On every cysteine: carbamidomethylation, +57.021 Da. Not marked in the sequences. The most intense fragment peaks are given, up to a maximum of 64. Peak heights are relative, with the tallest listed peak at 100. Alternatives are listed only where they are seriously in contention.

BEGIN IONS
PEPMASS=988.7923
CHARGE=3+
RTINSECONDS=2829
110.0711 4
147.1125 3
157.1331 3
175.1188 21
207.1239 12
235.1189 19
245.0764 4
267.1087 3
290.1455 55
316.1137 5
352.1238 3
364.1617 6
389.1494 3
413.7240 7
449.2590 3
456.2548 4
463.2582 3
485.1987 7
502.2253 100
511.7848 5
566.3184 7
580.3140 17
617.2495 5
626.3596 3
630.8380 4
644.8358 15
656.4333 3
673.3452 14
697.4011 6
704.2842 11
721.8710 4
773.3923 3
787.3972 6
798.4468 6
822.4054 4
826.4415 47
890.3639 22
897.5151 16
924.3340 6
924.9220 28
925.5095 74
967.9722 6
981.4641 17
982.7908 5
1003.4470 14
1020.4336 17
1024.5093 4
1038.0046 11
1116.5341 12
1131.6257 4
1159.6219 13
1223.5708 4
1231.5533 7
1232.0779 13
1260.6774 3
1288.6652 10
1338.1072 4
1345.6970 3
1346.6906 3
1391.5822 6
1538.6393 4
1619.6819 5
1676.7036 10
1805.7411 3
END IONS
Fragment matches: H immonium at 110.0711; a2 at 157.1331; y1 at 175.1188; internal PH-CO at 207.1239; internal PH at 235.1189; internal HE at 267.1087; y2 at 290.1455; internal PHE at 364.1617; internal CDL at 389.1494; b7 2+ at 413.7240; b4 at 456.2548; b8 2+ at 463.2582; y4-NH3 at 485.1987; y4 at 502.2253; b9 2+ at 511.7848; b10 2+ at 580.3140; y5 at 617.2495; b11 2+ at 644.8358; b12 2+ at 673.3452; b6 at 697.4011; y6 at 704.2842; b13 2+ at 721.8710; b14 2+ at 787.3972; a7 at 798.4468; b7 at 826.4415; y7 at 890.3639; a8 at 897.5151; b16 2+ at 924.9220; b8 at 925.5095; b17 2+ at 981.4641; precursor-H2O 3+ at 982.7908; y8 at 1003.4470; y17 2+ at 1020.4336; b18 2+ at 1038.0046; y9 at 1116.5341; a10 at 1131.6257; b10 at 1159.6219; b21-NH3 2+ at 1223.5708; y10 at 1231.5533; b21 2+ at 1232.0779; b11 at 1288.6652; b23 2+ at 1338.1072; b12 at 1345.6970; b12 iso1 at 1346.6906; y11 at 1391.5822; y13 at 1619.6819; y14 at 1676.7036; y15 at 1805.7411
Proposed sequence: ALDRLQEVPHEGPMCDLLWSDPDDR
Confidence: confident, 99%
PTMs: only the fixed ones
Formula: C126H194N36O43S2
Calculated monoisotopic mass: 2963.3542 Da
Measured neutral mass: 2963.355 Da

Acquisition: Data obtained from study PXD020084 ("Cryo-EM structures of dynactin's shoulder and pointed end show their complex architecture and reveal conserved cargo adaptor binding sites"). Taxonomy: Homo sapiens. The sample: run type: fraction series; material: purified dynactin complex from brain; treatment: BS3 crosslinking; dose: 1.5 mM BS3; time: 2 hours crosslinking at 4 °C; extract: peptide size exclusion crosslink enrichment; fraction: SEC fraction 10. Protein digestion was performed with trypsin. Mass spectrometer used: Orbitrap Fusion Lumos.